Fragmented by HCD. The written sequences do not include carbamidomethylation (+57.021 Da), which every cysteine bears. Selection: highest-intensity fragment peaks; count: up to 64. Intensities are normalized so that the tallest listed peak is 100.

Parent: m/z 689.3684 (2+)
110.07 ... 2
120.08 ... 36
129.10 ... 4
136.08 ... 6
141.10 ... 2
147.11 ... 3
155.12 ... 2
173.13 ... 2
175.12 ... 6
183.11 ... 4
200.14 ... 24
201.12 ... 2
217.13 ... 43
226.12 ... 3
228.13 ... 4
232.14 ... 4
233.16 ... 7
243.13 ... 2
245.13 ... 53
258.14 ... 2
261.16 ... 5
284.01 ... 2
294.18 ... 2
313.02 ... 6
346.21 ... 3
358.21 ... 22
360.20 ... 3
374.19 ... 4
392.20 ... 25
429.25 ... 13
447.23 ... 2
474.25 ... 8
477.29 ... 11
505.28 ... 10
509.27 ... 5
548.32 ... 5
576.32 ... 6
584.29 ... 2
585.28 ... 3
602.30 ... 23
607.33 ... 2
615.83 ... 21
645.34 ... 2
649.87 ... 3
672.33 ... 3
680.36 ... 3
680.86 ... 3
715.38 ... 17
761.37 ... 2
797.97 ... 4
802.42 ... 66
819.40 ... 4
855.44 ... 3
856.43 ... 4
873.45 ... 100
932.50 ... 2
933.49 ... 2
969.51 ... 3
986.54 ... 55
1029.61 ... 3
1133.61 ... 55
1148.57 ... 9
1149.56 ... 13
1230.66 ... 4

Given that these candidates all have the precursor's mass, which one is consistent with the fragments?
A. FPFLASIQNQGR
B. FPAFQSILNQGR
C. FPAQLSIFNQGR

Option A: FPFLASIQNQGR. The number of matched b and y ions is 16 for A, 8 for B and 8 for C.

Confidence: confident
Ion assignments: 873.45 is y8; 802.42 is y7; 1133.61 is y10; 986.54 is y9; 245.13 is b2; 217.13 is a2; 120.08 is imm F; 392.20 is b3; 602.30 is y5; 358.21 is int. PFL; 615.83 is y11^2; 715.38 is y6; 429.25 is int. PFLA; 477.29 is a4; 505.28 is b4; 474.25 is y4; 233.16 is int. FL-28; 175.12 is y1; 576.32 is b5; 261.16 is int. FL; 548.32 is a5; 1230.66 is y11; 232.14 is y2; 183.11 is int. SI-18; 856.43 is y8-17; 374.19 is b3-18; 680.86 is p-18^2 M+1; 585.28 is y5-17; 360.20 is y3; 680.36 is p-18^2; 855.44 is y8-18; 969.51 is y9-17; 173.13 is int. SI-28; 201.12 is int. SI; 645.34 is b6-18